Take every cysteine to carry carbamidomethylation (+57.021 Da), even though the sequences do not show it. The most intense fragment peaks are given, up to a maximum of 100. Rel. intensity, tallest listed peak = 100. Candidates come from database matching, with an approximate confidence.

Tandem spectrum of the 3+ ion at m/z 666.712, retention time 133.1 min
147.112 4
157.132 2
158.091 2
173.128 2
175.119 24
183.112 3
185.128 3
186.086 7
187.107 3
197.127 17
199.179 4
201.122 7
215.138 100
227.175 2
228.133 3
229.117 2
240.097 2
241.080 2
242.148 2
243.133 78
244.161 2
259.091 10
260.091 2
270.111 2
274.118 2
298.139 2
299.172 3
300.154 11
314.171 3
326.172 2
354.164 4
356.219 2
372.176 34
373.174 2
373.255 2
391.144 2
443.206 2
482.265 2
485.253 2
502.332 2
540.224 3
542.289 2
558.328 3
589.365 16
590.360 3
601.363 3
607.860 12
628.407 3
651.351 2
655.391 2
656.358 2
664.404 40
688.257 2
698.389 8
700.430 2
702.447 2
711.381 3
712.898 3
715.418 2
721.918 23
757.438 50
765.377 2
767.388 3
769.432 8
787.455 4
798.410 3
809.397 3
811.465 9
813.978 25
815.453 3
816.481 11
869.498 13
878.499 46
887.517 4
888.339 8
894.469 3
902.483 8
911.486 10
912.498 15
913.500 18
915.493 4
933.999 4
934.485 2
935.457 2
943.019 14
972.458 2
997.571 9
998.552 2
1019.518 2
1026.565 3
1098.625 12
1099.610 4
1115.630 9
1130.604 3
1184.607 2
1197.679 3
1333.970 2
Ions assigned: 175.119 y1, 715.418 y6, 558.328 y10(2+), 607.860 y11(2+), 664.404 y12(2+), 721.918 y13(2+), 757.438 y14(2+), 813.978 y15(2+), 878.499 y16(2+), 943.019 y17(2+), 243.133 b2, 372.176 b3, 912.498 b17(2+), 158.091 y1-NH3, 698.389 y6-NH3, 997.571 y9-NH3, 1098.625 y10-NH3, 869.498 y16-H2O(2+), 354.164 b3-H2O, 215.138 a2, 157.132 int. IA-CO, 173.128 int. VT-CO, 183.112 int. VT-H2O, 185.128 int. IA, 187.107 int. SV, 201.122 int. VT, 229.117 int. DL, 241.080 int. EE-H2O, 259.091 int. EE, 300.154 int. IAD, 314.171 int. EIA
Best candidate: LEEIADLVTSVLSSPIRR
ID confidence: 0.99
Modifications: none | Calculated monoisotopic mass: 1997.1157 Da | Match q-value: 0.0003 | Source protein: Serine/threonine-protein phosphatase 4 regulatory subunit 3B (PPP4R3B, Q5MIZ7) | Precursor neutral mass: 1997.114 Da

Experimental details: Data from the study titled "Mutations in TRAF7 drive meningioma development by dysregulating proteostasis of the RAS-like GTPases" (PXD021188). The sample originates from Homo sapiens. Sample details: material: primary meningeal cells; extract: tryptic digest, total proteome. Peptides were generated by digestion with trypsin. Instrument | Q Exactive HF.